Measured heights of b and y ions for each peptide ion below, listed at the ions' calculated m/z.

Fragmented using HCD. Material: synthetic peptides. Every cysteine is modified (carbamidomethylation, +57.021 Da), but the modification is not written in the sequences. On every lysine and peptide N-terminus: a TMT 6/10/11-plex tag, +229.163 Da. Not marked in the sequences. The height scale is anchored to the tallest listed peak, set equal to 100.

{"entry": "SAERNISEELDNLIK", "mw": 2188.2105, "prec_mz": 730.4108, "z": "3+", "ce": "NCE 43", "peak_list": [[317.202,9,"b1"],[337.195,14,"b4^2"],[376.276,100,"y1"],[388.239,10,"b2"],[394.217,11,"b5^2"],[450.759,6,"b6^2"],[489.360,51,"y2"],[494.275,9,"b7^2"],[517.282,18,"b3"],[558.796,16,"b8^2"],[602.444,15,"y3"],[623.317,32,"b9^2"],[673.383,3,"b4"],[679.859,7,"b10^2"],[701.903,4,"y10^2"],[716.487,25,"y4"],[737.373,78,"b11^2"],[794.394,51,"b12^2"],[831.514,12,"y5"],[850.936,6,"b13^2"],[944.598,5,"y6"],[1116.585,4,"b8"],[1245.627,7,"b9"],[1473.738,5,"b11"]]}

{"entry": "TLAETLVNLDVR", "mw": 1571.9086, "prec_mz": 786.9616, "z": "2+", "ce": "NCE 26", "peak_list": [[175.119,6,"y1"],[274.187,100,"y2"],[444.302,6,"b2"],[644.382,6,"b4"],[858.513,6,"b6"],[957.582,12,"b7"],[1129.621,6,"y10"],[1242.705,6,"y11"],[1299.736,65,"b10"]]}

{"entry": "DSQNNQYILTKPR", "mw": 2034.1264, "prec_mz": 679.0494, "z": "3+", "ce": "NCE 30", "peak_list": [[272.172,50,"y2"],[345.197,50,"b1"],[674.331,50,"b4"],[730.477,50,"y4"],[843.561,100,"y5"],[916.432,50,"b6"],[956.645,50,"y6"]]}

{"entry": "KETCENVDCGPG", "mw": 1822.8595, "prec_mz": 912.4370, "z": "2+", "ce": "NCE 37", "peak_list": [[173.092,72,"y2"],[230.114,25,"y3"],[390.144,7,"y4"],[587.428,13,"b1"],[610.821,100,"b6^2"],[660.355,24,"b7^2"],[716.471,9,"b2"],[717.869,94,"b8^2"],[797.884,11,"b9^2"],[817.518,5,"b3"],[826.395,11,"b10^2"],[977.549,4,"b4"],[1106.592,9,"b5"],[1220.635,23,"b6"],[1319.703,6,"b7"],[1434.730,14,"b8"]]}

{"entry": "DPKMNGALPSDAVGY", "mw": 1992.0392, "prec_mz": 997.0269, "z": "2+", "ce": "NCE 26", "peak_list": [[182.081,1,"y1"],[239.103,2,"y2"],[338.171,2,"y3"],[345.197,37,"b1"],[586.829,10,"b7^2"],[643.371,47,"b8^2"],[691.897,3,"b9^2"],[708.320,30,"y7"],[735.413,8,"b10^2"],[792.926,79,"b11^2"],[799.508,2,"b3"],[821.404,5,"y8"],[824.932,2,"y14^2"],[828.445,67,"b12^2"],[877.979,100,"b13^2"],[906.490,27,"b14^2"],[930.548,2,"b4"],[1044.591,3,"b5"],[1101.613,1,"b6"],[1172.650,7,"b7"],[1285.734,22,"b8"],[1648.857,4,"y14"]]}

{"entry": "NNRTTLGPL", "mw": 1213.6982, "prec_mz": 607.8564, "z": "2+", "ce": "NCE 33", "peak_list": [[229.155,100,"y2"],[286.176,57,"y3"],[344.213,14,"b1"],[358.206,8,"b4^2"],[399.260,4,"y4"],[408.730,22,"b5^2"],[458.256,6,"b2"],[465.272,28,"b6^2"],[493.783,51,"b7^2"],[542.309,35,"b8^2"],[614.357,5,"b3"],[715.405,3,"b4"],[757.457,3,"y7"],[816.453,3,"b5"],[871.500,8,"y8"],[929.537,16,"b6"],[986.558,33,"b7"]]}

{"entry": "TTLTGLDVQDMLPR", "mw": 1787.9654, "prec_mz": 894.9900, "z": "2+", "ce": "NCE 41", "peak_list": [[175.119,28,"y1"],[272.172,42,"y2"],[331.218,36,"b1"],[385.256,10,"y3"],[432.266,42,"b2"],[516.296,100,"y4"],[545.350,25,"b3"],[646.397,20,"b4"],[703.419,29,"b5"],[759.382,6,"y6"],[816.503,11,"b6"],[858.450,46,"y7"],[931.530,54,"b7"],[973.477,6,"y8"],[1030.598,10,"b8"],[1086.561,1,"y9"],[1143.583,8,"y10"],[1158.657,2,"b9"],[1244.630,9,"y11"],[1273.684,12,"b10"],[1357.714,4,"y12"],[1404.724,1,"b11"],[1458.762,3,"y13"],[1614.861,2,"b13"]]}

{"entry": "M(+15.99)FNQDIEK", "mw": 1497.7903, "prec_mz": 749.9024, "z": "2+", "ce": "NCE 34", "peak_list": [[376.276,100,"y1"],[377.206,35,"b1"],[505.318,41,"y2"],[524.274,7,"b2"],[618.402,88,"y3"],[638.317,6,"b3"],[733.429,27,"y4"],[766.376,3,"b4"],[861.488,9,"y5"],[881.402,13,"b5"],[975.531,14,"y6"],[994.487,2,"b6"],[1122.599,18,"y7"]]}